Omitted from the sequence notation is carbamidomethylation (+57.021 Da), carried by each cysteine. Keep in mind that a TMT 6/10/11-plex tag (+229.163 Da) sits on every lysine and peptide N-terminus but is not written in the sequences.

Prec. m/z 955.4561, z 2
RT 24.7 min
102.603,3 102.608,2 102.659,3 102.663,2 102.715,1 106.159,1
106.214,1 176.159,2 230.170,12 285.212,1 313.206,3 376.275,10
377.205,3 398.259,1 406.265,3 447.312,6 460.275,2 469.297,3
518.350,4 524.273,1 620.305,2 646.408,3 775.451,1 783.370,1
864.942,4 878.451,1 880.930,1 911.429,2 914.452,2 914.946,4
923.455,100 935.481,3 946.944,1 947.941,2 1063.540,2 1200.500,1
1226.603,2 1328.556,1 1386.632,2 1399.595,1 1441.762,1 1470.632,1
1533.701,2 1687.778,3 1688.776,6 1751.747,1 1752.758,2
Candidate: M(ox)FCYQCEQAAK [0.99]
Mods: oxidation on M1; Elemental formula: C76[13C]8H130N18[15N]2O24S3; Precursor mass error: +2.0 ppm; Precursor neutral mass: 1908.898 Da; Residues whose order the peaks leave open: none
Annotation: 230.170 = tag ion, 376.275 = y1, 377.205 = b1, 447.312 = y2, 460.275 = b2-64, 518.350 = y3, 524.273 = b2, 620.305 = b3-64, 646.408 = y4, 775.451 = y5, 783.370 = b4-64, 911.429 = b5-64, 923.455 = parent-64^2, 935.481 = y6, 946.944 = parent-17^2, 1063.540 = y7, 1200.500 = b7-64, 1226.603 = y8, 1328.556 = b8-64, 1386.632 = y9, 1399.595 = b9-64, 1470.632 = b10-64, 1533.701 = y10

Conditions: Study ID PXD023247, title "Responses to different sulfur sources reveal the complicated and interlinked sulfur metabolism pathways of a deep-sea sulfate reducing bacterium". Organism(s): Oceanidesulfovibrio marinus. The sample: run type: fraction series; strain: CS1; material: cells. The sample was digested using trypsin. Instrument: Q Exactive Plus; fragmentation: HCD.